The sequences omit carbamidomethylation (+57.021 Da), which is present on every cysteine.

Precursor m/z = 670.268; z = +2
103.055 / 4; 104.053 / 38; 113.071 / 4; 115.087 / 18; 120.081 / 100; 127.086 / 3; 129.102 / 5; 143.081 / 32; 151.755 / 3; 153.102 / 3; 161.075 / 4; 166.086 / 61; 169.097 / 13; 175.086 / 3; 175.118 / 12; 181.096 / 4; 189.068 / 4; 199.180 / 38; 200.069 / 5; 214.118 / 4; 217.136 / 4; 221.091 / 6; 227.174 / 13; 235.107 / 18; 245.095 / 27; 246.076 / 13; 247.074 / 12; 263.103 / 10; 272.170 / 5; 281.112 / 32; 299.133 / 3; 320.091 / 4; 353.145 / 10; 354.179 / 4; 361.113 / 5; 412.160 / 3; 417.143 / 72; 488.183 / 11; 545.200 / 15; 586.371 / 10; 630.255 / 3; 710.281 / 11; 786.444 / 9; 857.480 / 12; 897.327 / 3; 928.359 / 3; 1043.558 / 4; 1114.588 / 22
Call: AAAPM[+15.9949]GDPSGGMDF
Confidence in the match: fairly high, 90%
Modified residues: oxidation on M5
Chemical formula: C55H82N14O21S2
Matched intensity: 66%
Cleavages seen: 5 of 13
Fragment ions:
ion	m/z
imm(M)	104.053
a2	115.087
imm(F)	120.081
b2	143.081
GM-CO internal	161.075
y1	166.086
AP internal	169.097
GM internal	189.068
b3	214.118
PM[+15.9949] internal	245.095
MD internal	247.074
y2-H2O	263.103
y2	281.112
PSGG internal	299.133
M[+15.9949]GD internal	320.091
PM[+15.9949]GD internal	417.143
PSGGMD internal	545.200
b7	630.255
y7	710.281
Apparently also in the isolation window: IIADAAAEGLIQR, 2+, precursor 670.88. Ions: y1 175.118, b2 227.174, y5 586.371, y7 786.444, y8 857.480, y11 1114.588

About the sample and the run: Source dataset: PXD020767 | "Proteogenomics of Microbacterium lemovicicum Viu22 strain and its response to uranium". The analysed material came from Microbacterium sp. LEw-1055. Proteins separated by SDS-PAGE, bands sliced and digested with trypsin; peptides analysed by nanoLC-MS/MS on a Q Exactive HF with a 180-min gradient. Digestion was done with trypsin. These spectra were measured on Q Exactive HF.